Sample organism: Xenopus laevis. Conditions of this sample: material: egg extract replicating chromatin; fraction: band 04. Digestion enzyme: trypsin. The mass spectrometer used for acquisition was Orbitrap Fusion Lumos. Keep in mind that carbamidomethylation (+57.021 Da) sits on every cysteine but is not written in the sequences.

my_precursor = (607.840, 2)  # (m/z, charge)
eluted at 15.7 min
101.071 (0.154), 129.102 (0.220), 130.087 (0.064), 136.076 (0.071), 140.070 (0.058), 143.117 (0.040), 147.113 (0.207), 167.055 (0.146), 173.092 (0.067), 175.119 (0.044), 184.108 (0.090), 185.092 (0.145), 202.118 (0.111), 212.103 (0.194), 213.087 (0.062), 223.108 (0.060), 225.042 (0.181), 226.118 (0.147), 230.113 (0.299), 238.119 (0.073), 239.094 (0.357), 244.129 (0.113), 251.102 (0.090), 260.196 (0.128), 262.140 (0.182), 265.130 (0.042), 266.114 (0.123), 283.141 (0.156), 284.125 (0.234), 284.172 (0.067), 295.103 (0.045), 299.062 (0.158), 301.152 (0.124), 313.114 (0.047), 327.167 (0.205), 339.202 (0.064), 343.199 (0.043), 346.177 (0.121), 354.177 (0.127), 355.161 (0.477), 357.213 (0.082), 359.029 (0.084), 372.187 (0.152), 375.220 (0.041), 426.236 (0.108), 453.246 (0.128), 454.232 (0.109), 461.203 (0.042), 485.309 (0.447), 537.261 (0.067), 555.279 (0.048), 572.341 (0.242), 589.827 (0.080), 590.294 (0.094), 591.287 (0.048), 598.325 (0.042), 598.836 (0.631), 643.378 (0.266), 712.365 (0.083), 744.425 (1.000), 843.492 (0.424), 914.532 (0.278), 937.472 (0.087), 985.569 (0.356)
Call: QTAAVTASPQLK - 0.99
Mods: none | Chemical formula: C52H91N15O18 | Monoisotopic mass: 1213.6667 Da | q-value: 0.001 | Stretches of unproven order: Q1-T2, P9-Q10
Interpreted peaks: {"101.071": "a1", "129.102": "y1-H2O", "130.087": "y1-NH3", "147.113": "y1", "173.092": "int TA", "185.092": "int SP", "202.118": "a2", "212.103": "b2-H2O", "213.087": "b2-NH3", "226.118": "int PQ", "230.113": "b2", "244.129": "int TAA", "260.196": "y2", "283.141": "b3-H2O", "284.125": "b3-NH3", "301.152": "b3", "339.202": "int PQL", "343.199": "int TAAV", "354.177": "b4-H2O", "355.161": "b4-NH3", "372.187": "b4", "426.236": "int SPQL", "453.246": "b5-H2O", "454.232": "b5-NH3", "485.309": "y4", "555.279": "b6-NH3", "572.341": "y5", "598.836": "precursor-H2O²⁺", "643.378": "y6", "712.365": "b8-H2O", "744.425": "y7", "843.492": "y8", "914.532": "y9", "937.472": "b10-H2O", "985.569": "y10"}